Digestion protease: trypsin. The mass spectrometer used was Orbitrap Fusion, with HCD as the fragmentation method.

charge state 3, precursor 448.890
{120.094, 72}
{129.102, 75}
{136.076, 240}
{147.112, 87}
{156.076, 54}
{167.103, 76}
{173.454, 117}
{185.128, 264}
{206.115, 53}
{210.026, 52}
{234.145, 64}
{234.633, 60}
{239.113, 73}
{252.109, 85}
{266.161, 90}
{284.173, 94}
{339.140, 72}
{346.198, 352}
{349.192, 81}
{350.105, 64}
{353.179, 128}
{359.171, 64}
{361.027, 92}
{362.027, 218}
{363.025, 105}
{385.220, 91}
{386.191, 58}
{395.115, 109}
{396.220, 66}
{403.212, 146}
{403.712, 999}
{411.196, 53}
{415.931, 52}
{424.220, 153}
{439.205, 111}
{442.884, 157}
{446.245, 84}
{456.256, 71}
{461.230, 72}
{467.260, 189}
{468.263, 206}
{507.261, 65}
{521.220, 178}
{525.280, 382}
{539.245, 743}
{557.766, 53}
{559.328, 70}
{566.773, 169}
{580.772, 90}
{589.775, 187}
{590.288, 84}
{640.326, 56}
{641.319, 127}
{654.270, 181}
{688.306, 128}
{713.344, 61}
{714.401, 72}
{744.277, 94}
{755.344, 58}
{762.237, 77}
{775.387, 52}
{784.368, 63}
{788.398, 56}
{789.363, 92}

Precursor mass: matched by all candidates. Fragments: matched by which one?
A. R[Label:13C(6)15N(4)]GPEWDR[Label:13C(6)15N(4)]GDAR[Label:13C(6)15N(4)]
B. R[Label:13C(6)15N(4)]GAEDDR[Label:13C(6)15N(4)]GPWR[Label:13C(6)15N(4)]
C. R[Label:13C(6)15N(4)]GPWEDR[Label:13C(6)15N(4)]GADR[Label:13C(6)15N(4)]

Candidate B. For the b and y ions, the match counts are 3 for A, 13 for B and 4 for C.

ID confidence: 99%
Assignments:
| m/z | ion |
|---|---|
| 403.712 | y6 2+ |
| 539.245 | b5 |
| 525.280 | y4 |
| 346.198 | y5 2+ |
| 185.128 | y1 |
| 468.263 | y3 |
| 589.775 | y10 2+ |
| 654.270 | b6 |
| 442.884 | parent-H2O 3+ |
| 424.220 | b4 |
| 439.205 | b8 2+ |
| 580.772 | b10 2+ |
| 461.230 | y7 2+ |
| 396.220 | a4 |
| 234.633 | y3 2+ |
| 788.398 | y6-H2O |